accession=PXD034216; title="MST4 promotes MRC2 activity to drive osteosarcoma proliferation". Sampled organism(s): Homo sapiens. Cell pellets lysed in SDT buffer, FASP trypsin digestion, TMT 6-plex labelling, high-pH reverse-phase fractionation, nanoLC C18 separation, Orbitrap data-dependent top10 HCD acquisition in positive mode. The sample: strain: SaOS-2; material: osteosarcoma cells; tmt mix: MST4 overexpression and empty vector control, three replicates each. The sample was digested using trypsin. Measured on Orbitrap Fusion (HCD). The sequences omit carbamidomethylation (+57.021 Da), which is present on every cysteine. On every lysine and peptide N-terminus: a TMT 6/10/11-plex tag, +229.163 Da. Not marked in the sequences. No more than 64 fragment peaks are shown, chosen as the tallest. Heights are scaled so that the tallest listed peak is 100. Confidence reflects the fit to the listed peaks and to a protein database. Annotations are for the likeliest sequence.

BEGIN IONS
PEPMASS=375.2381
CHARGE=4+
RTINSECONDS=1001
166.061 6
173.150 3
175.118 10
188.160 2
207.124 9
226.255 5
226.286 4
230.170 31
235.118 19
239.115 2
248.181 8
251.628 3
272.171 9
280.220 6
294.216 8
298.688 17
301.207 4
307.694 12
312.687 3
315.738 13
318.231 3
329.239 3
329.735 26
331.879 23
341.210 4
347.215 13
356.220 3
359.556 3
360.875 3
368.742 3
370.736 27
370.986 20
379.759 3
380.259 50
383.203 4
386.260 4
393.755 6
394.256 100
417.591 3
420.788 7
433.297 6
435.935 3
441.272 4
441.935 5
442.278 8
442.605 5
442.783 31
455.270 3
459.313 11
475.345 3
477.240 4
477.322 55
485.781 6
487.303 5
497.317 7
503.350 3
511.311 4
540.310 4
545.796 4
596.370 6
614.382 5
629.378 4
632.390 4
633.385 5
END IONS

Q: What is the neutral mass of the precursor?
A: Mass (neutral) 1496.923 Da, computed as (m/z − 1.00728) × 4.

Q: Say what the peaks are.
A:
ion	m/z
b3 2+	394.26
y2	477.32
b4 2+	442.78
whole tag	230.17
prec-H2O 4+	370.74
b2 2+	329.74
prec-H2O 4+ isotope	370.99
int. PH	235.12
y3-H2O 2+	298.69
y4-H2O 2+	347.22
y3 2+	307.69
y2-H2O	459.31
int. PH-CO	207.12
b1 2+	294.22
y3-H2O	596.37
y3	614.38
b5 2+	511.31
b5 3+	341.21
y4 2+	356.22
int. HT	239.12

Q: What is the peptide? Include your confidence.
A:
* KAEPHTK - 95%